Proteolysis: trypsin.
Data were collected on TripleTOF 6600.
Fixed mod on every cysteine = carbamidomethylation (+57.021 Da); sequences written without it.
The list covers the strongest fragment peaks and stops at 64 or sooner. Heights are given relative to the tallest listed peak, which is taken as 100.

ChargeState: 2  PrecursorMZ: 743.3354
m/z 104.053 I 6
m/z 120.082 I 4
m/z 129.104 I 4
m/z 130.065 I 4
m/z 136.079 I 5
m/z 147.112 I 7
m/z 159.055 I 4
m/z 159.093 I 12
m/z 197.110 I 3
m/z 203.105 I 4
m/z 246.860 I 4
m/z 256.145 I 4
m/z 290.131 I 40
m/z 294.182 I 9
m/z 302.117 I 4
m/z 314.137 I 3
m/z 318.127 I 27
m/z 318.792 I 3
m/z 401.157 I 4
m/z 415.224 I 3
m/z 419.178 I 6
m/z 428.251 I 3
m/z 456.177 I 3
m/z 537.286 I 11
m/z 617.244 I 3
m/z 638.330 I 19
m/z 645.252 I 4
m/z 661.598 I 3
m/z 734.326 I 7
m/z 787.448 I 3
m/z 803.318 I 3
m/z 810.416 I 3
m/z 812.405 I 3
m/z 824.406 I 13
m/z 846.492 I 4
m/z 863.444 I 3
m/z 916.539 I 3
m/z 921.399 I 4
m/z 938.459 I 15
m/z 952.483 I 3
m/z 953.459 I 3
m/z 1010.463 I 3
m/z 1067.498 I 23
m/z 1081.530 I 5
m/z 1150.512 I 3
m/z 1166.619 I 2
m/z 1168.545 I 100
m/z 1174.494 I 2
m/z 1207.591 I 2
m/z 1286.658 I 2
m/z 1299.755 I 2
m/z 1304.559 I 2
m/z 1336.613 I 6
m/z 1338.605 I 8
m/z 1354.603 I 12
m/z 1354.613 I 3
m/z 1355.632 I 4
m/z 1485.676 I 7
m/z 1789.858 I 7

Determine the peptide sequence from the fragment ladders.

The uncharged mass of the precursor at m/z 743.3354 (2+) is 1484.656 Da.

Stepping through the y ions from the C-terminus, beginning from water plus a proton (19.018):
y1 147.112: +128.094 = K
y2 294.182: +147.070 = F
y4 537.286: +243.104 = tentatively D + K, or D + Q, or E + N, or G + W, order unknown
y5 638.330: +101.044 = T
y6 824.406: +186.076 = W
y7 938.459: +114.053 = N
y8 1067.498: +129.039 = E
y9 1168.545: +101.047 = T
y10 1354.613: +186.068 = W
What is left from the last y ion to MH+: 131.05 = M

The b ladder begins at 1.007 (a proton) and is read from the N-terminus:
b2 318.127: +317.120 = tentatively M + W, order unknown
b3 419.178: +101.051 = T

Putting the steps together: MWTENWT(243.104 Da)FK. This is not a full sequence.

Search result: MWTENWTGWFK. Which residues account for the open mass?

- GW: calculated 243.101, observed 243.104
The peptide's calculated mass is 1484.655 Da.

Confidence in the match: 99%
Matched peaks:
  104.053 imm M
  120.082 imm F
  129.104 y1-H2O
  147.112 y1
  159.093 imm W
  290.131 a2
  294.182 y2
  318.127 b2
  401.157 b3-H2O
  419.178 b3
  537.286 y4
  638.330 y5
  734.326 parent-H2O++
  824.406 y6
  938.459 y7
  1067.498 y8
  1150.512 y9-H2O
  1168.545 y9
  1174.494 b9-H2O
  1336.613 y10-H2O
  1354.613 y10